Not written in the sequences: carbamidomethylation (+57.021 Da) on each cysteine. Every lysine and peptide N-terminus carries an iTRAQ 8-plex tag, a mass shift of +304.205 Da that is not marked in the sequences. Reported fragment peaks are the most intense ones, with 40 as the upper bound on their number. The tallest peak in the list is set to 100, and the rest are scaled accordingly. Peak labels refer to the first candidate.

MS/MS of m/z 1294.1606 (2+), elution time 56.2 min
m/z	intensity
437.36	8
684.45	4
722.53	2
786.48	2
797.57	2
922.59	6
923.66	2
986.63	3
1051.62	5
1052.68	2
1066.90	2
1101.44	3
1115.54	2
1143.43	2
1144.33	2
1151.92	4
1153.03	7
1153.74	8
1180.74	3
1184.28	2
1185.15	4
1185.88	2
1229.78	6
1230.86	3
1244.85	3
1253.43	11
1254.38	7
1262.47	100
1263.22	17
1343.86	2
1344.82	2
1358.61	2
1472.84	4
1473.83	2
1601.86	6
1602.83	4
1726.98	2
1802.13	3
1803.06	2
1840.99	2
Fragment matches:
* 437.36 = y3
* 684.45 = b3
* 786.48 = y6
* 797.57 = b4
* 986.63 = y8
* 1115.54 = y9
* 1229.78 = b5
* 1230.86 = b5 iso1
* 1343.86 = b6
* 1344.82 = b6 iso1
* 1358.61 = y11
* 1472.84 = b7
* 1473.83 = b7 iso1
* 1601.86 = b8
* 1602.83 = b8 iso1
* 1802.13 = b10
* 1803.06 = b10 iso1
Proposed peptides:
1. SYELKNEESLSM(+15.99)DYVR, probability 0.90
Theoretical neutral mass: 2586.3097 Da | Explained intensity: 22% | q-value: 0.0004 | Measured neutral mass: 2586.307 Da | Order not fixed by the main ion series: S1-E3, S9-L10, S11-D13, Y14-R16

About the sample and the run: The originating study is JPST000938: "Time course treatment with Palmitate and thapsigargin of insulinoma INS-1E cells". The sample comes from Rattus rattus. For digestion, trypsin was used. Acquired on LTQ Orbitrap Velos with CID. Fragments were measured at unit resolution, so match them within 0.5 m/z.